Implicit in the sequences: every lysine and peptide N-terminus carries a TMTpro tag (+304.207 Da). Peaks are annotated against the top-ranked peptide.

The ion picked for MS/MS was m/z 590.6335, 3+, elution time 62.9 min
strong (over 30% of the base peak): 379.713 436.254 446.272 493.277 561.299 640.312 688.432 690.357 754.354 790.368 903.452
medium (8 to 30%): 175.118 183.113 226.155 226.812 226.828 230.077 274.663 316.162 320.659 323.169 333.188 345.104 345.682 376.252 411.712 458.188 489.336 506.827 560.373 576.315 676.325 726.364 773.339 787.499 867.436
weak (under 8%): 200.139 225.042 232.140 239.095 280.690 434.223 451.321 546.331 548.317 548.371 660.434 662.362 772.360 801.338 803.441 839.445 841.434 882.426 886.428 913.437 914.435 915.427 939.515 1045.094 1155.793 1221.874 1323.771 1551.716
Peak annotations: 175.118 is y1 | 232.140 is y2 | 333.188 is y3 | 446.272 is y4 | 561.299 is y5 | 676.325 is y6 | 790.368 is y7 | 903.452 is y8 | 436.254 is b1 | 493.277 is b2 | 640.312 is b3 | 754.354 is b4 | 867.436 is b5 | 316.162 is y3-NH3 | 772.360 is y7-H2O | 773.339 is y7-NH3 | 886.428 is y8-NH3 | 576.315 is b3-CH4SO | 690.357 is b4-CH4SO | 803.441 is b5-CH4SO | 726.364 is a4 | 839.445 is a5 | 230.077 is internal ND | 345.104 is internal NDD | 458.188 is internal INDD
Proposed peptide: MGM[+15.9949]NIINDDITGR [very strong]
Formula: C66[13C]7H125N19[15N]2O25S2 | Error: +0.8 ppm | Share of listed intensity explained: 65% | Bonds covered: 12 of 12 | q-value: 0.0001 | Stretches of unproven order: none

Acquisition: The protease used was trypsin. Measurements were performed with Orbitrap Fusion Lumos as the instrument.